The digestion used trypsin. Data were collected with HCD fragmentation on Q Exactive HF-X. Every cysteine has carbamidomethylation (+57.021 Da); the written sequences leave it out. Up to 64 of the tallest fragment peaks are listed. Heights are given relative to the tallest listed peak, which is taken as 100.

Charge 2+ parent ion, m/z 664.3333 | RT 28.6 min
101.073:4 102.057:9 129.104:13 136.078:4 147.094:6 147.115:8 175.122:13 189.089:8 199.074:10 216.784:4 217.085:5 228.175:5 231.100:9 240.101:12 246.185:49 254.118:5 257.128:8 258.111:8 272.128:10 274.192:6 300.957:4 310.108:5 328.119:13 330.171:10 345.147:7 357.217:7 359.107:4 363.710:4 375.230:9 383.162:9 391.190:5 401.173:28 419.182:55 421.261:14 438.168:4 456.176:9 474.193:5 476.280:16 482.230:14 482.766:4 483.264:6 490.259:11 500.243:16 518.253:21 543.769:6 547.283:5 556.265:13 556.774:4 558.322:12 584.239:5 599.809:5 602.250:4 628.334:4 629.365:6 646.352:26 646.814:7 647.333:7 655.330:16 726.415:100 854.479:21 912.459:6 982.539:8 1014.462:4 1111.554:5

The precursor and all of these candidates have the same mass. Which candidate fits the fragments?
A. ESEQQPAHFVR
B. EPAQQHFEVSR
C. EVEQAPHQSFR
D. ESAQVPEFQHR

Candidate A. The b and y ion matches total 11 for A, 3 for B, 2 for C and 5 for D.

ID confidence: 99%
Matched peaks: 726.415 y6+, 854.479 y7+, 655.330 precursor-H2O++, 421.261 y3+, 175.122 y1+, 328.119 b3-H2O+, 558.322 y4+, 199.074 b2-H2O+, 102.057 a1+, 456.176 b4-H2O+, 982.539 y8+, 189.089 a2+, 345.147 internal SEQ, 274.192 y2+, 483.264 y8-NH3++, 629.365 y5+, 547.283 y9-H2O++, 217.085 b2+, 599.809 y10++, 584.239 b5-H2O+, 474.193 b4+, 602.250 b5+, 363.710 y6++, 101.073 imm. Q